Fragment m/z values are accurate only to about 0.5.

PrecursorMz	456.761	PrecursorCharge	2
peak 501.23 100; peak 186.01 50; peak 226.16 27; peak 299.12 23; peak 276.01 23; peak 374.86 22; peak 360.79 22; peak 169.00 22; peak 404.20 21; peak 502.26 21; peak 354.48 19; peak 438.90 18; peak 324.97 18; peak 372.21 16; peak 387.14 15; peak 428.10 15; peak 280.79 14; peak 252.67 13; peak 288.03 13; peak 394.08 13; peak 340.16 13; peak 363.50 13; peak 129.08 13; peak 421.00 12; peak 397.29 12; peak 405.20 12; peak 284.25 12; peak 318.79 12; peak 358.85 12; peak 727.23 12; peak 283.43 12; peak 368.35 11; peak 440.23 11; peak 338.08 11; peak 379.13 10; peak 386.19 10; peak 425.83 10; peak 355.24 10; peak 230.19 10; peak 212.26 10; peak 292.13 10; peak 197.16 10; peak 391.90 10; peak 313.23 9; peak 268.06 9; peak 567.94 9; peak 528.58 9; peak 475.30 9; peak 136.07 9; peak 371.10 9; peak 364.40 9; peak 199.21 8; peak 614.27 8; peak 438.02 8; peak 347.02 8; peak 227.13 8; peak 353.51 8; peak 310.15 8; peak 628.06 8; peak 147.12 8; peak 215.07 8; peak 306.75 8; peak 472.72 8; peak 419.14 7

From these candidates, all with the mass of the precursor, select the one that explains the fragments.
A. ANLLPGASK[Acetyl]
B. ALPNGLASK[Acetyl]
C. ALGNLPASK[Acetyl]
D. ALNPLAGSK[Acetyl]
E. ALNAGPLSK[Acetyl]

A, that is, ANLLPGASK[Acetyl]. Matching the b and y ions to the spectrum gives 10 for A, 5 for B, 4 for C, 6 for D and 5 for E.

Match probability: 0.99
Fragment matches: b2-NH3 (169.00) | b2 (186.01) | y2 (276.01) | b3 (299.12) | y3 (347.02) | y4-H2O (386.19) | y4-NH3 (387.14) | y4 (404.20) | y5 (501.23) | y5 isotope (502.26) | y6 (614.27)